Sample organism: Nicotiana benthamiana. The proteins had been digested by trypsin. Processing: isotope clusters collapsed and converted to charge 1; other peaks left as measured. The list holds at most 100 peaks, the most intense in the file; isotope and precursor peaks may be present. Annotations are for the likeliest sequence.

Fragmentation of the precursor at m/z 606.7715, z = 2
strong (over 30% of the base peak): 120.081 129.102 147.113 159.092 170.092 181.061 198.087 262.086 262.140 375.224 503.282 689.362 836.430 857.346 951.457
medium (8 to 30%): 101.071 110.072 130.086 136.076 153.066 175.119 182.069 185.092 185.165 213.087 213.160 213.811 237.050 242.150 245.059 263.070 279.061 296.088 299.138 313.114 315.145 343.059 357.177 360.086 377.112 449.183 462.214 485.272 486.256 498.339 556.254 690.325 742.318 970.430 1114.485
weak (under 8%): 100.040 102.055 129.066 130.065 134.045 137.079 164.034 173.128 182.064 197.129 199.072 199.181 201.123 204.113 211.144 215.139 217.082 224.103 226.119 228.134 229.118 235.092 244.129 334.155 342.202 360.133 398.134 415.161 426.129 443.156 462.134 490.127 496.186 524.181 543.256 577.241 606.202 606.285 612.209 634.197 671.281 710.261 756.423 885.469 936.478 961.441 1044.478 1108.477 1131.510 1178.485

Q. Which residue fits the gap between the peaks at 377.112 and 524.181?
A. With a residue mass of 147.068, phenylalanine (F) matches the gap of 147.069.

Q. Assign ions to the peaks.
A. immonium Q = 101.071, immonium F = 120.081, y1-H2O = 129.102, y1-NH3 = 130.086, y1 = 147.113, immonium W = 159.092, b2-CH4SO = 198.087, LD-CO internal = 201.123, LD internal = 229.118, QL internal = 242.150, y2-H2O = 244.129, b2-NH3 = 245.059, b2 = 262.086, y2 = 262.140, M(ox)D internal = 263.070, b3-CH4SO = 313.114, WQ internal = 315.145, FW internal = 334.155, QLD internal = 357.177, b3-NH3 = 360.086, y3 = 375.224, b3 = 377.112, DFW internal = 449.183, FWQ internal = 462.214, y4-H2O = 485.272, y4-NH3 = 486.256, a4 = 496.186, y4 = 503.282, b4 = 524.181, WQLD internal = 543.256, DFWQ internal = 577.241, y5 = 689.362, b5 = 710.261, y6 = 836.430, y7 = 951.457

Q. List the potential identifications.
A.
1) NM(ox)DFWQLDK	high, 99%

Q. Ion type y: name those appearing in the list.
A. y1, y2, y3, y4, y5, y6 and y7.